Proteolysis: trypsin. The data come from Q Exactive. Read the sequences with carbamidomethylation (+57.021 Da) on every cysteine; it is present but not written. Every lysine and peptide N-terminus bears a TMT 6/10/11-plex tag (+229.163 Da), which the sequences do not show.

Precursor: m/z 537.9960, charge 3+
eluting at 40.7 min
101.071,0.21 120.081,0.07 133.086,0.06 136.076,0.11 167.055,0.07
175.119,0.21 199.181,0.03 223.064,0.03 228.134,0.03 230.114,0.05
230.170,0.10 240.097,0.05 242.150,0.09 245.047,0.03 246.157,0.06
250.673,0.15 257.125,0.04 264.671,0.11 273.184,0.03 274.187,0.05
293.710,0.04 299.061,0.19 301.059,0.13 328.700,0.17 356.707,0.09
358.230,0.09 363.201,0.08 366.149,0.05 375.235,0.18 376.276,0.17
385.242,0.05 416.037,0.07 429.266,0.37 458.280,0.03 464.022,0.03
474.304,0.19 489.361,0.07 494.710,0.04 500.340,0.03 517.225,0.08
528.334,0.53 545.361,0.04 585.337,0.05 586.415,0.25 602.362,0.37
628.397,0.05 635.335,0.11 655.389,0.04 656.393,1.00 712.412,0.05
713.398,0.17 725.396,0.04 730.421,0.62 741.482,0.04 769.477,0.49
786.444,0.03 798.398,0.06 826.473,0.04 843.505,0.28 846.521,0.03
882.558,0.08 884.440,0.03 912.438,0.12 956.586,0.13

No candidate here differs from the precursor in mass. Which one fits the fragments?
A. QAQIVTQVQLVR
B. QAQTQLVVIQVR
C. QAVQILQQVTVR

Answer: C

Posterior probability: 99%
Fragment ions:
  101.07 immonium Q
  175.12 y1
  228.13 internal VQ
  230.17 intact tag
  242.15 internal QI
  257.13 internal QQ
  274.19 y2
  356.71 y6-H2O 2+
  358.23 b1
  375.24 y3
  429.27 b2
  474.30 y4
  500.34 a3
  528.33 b3
  585.34 y5-NH3
  602.36 y5
  628.40 a4
  656.39 b4
  712.41 y6-H2O
  713.40 y6-NH3
  730.42 y6
  741.48 a5
  769.48 b5
  826.47 y7-NH3
  843.51 y7
  882.56 b6
  956.59 y8